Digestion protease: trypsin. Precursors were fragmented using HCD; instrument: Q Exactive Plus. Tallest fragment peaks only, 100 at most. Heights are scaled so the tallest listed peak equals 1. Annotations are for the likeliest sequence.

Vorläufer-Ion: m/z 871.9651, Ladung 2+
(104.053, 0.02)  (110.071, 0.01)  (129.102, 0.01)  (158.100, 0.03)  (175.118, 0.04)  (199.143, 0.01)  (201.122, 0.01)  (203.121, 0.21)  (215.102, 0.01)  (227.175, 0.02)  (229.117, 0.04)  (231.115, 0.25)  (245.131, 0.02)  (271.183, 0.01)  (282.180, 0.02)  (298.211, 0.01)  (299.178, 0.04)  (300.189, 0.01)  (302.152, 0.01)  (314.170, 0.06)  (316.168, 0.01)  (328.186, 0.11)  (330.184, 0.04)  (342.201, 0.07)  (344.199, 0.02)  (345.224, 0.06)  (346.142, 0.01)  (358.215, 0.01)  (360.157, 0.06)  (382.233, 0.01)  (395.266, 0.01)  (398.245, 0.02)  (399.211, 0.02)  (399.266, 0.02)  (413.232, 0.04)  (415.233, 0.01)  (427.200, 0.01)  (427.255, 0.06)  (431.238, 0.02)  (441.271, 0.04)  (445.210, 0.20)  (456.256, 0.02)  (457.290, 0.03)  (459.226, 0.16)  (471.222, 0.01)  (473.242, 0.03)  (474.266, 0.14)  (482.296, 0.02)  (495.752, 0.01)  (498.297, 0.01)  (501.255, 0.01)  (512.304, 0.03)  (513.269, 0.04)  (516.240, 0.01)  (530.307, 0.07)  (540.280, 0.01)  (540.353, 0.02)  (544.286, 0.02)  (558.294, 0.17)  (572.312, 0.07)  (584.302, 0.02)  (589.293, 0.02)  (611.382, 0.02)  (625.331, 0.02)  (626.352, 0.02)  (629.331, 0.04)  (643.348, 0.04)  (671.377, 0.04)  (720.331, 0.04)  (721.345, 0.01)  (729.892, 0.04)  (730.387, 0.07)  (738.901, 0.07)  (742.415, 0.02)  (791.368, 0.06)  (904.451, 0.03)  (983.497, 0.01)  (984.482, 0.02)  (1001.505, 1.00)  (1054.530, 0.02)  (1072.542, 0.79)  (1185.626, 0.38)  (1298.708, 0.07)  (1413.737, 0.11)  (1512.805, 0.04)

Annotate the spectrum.
175.118	y1
345.224	y3
474.266	y4
589.293	y5
720.331	y6
791.368	y7
904.451	y8
1001.505	y9
501.255	y9^2
1072.542	y10
1185.626	y11
1298.708	y12
1413.737	y13
1512.805	y14
231.115	b2
330.184	b3
445.210	b4
558.294	b5
671.377	b6
742.415	b7
456.256	y4-H2O
983.497	y9-H2O
984.482	y9-NH3
1054.530	y10-H2O
427.200	b4-H2O
540.280	b5-H2O
203.121	a2
199.143	internal VV
201.122	internal DL-CO
215.102	internal VD
227.175	internal LI
229.117	internal DL
282.180	internal IAP
298.211	internal LIA
314.170	internal VVD
316.168	internal IAM
328.186	internal VDL
342.201	internal DLI
395.266	internal LIAP
427.255	internal VVDL
441.271	internal VDLI
104.053	imm. M

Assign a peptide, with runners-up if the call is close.
MVVDLIAPIAMDEGLR
Confidence in the match: 0.99
Also possible: none found

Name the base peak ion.
Ion: y9. m/z: 1001.505. Corresponds to the last 9 residues (PIAMDEGLR), charge 1+.

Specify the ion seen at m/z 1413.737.
The identity of the m/z 1413.737 peak is y13: the last 13 residues (DLIAPIAMDEGLR), charge 1+.

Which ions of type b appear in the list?
b2, b3, b4, b5, b6 and b7.

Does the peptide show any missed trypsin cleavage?
It has none.